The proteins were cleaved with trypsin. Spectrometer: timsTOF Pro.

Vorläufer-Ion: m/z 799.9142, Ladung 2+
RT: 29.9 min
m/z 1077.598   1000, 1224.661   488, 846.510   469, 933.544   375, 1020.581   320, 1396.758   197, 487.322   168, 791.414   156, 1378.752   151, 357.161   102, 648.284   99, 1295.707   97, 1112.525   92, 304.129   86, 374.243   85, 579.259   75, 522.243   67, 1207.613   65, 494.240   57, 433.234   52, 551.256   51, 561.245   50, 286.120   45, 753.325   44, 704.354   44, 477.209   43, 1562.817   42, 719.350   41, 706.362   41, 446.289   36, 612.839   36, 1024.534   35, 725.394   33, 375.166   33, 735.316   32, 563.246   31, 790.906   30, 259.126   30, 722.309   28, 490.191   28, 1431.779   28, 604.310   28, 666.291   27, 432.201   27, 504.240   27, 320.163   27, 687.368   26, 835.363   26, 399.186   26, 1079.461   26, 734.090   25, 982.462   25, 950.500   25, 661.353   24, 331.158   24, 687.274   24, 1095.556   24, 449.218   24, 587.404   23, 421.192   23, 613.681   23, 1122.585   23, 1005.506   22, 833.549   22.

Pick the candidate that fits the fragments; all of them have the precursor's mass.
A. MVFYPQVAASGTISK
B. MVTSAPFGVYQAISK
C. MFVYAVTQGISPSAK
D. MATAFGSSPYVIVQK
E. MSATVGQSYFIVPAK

Pick D, MATAFGSSPYVIVQK. Count of matched b and y ions: 0 for A, 1 for B, 0 for C, 17 for D and 0 for E.

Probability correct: 99%
Labelled peaks: 1077.60: y10, 1224.66: y11, 846.51: y7, 933.54: y8, 1020.58: y9, 1396.76: y13, 487.32: y4, 791.41: prec-NH3 2+, 1378.75: y13-H2O, 357.16: b4-H2O, 648.28: b7-H2O, 1295.71: y12, 1112.53: b11, 304.13: b3, 374.24: y3, 579.26: b6, 522.24: b5, 1207.61: y11-NH3, 561.25: b6-H2O, 286.12: b3-H2O, 753.33: b8, 612.84: y11 2+, 725.39: y14-H2O 2+, 375.17: b4, 735.32: b8-H2O, 790.91: prec-H2O 2+, 604.31: y11-NH3 2+, 666.29: b7, 320.16: int TAF